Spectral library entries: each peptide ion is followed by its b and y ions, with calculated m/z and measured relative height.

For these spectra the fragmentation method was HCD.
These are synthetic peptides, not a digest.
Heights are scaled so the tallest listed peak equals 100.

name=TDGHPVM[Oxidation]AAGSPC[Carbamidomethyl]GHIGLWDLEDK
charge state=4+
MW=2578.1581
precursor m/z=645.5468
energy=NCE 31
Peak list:
#1 147.11=92 = y1
#2 217.08=70 = b2
#3 262.14=100 = y2
#4 304.15=50 = b6++
#5 377.66=91 = b7++
#6 391.18=44 = y3
#7 403.19=10 = y6++
#8 409.21=14 = y10+++
#9 411.16=32 = b4
#10 413.18=44 = b8++
#11 448.70=14 = b9++
#12 477.21=13 = b10++
#13 488.24=5 = y8++
#14 504.27=46 = y4
#15 508.22=9 = b5
#16 544.78=18 = y9++
#17 607.28=47 = b6
#18 613.31=15 = y10++
#19 619.29=55 = y5
#20 641.82=2 = y11++
#21 658.30=17 = y18+++
#22 730.33=5 = b21+++
#23 754.32=32 = b7
#24 769.36=2 = y21+++
#25 788.37=6 = y22+++
#26 805.37=40 = y6
#27 825.36=72 = b8
#28 842.39=1 = y15++
#29 877.91=9 = y16++
#30 896.39=3 = b9
#31 918.46=22 = y7
#32 953.41=12 = b10
#33 975.48=81 = y8
#34 986.95=10 = y18++
#35 1040.45=10 = b11
#36 1085.01=1 = y20++
#37 1088.56=16 = y9
#38 1095.00=3 = b21++
#39 1225.62=11 = y10
#40 1282.64=3 = y11
END

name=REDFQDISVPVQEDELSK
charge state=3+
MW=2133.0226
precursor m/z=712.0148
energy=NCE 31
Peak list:
#1 147.11=12 = y1
#2 234.14=9 = y2
#3 274.63=3 = b4++
#4 286.15=5 = b2
#5 338.66=6 = b5++
#6 347.23=6 = y3
#7 396.17=13 = b6++
#8 401.18=9 = b3
#9 424.70=1 = y7++
#10 452.71=4 = b7++
#11 474.24=2 = y8++
#12 476.27=12 = y4
#13 496.23=15 = b8++
#14 522.76=66 = y9++
#15 545.76=3 = b9++
#16 548.25=12 = b4
#17 572.30=9 = y10++
#18 591.30=5 = y5
#19 594.29=1 = b10++
#20 643.82=1 = b11++
#21 676.30=34 = b5
#22 720.34=15 = y6
#23 772.37=1 = b13++
#24 791.33=57 = b6
#25 848.40=25 = y7
#26 867.43=3 = y15++
#27 894.41=1 = b15++
#28 904.42=8 = b7
#29 947.47=20 = y8
#30 991.45=28 = b8
#31 994.47=3 = b17++
#32 1044.52=100 = y9
#33 1090.52=30 = b9
#34 1143.59=2 = y10
#35 1230.62=6 = y11
#36 1286.64=1 = b11
END

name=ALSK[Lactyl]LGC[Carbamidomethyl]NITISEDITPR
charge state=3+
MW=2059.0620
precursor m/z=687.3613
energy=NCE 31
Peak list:
#1 175.12=65 = y1
#2 185.13=40 = b2
#3 272.17=49 = y2
#4 293.18=1 = b5++
#5 373.22=32 = y3
#6 409.21=19 = y7++
#7 458.73=16 = b8++
#8 472.28=27 = b4
#9 486.30=29 = y4
#10 516.27=3 = y9++
#11 585.36=14 = b5
#12 601.33=37 = y5
#13 629.84=4 = y11++
#14 642.38=13 = b6
#15 730.37=19 = y6
#16 787.89=3 = b14++
#17 794.90=1 = y14++
#18 817.41=100 = y7
#19 894.96=2 = b16++
#20 894.96=2 = y15++
#21 930.49=31 = y8
#22 943.48=2 = b17++
#23 1029.54=4 = b9
#24 1031.54=59 = y9
#25 1144.62=1 = y10
#26 1258.66=1 = y11
#27 1475.72=1 = y13
END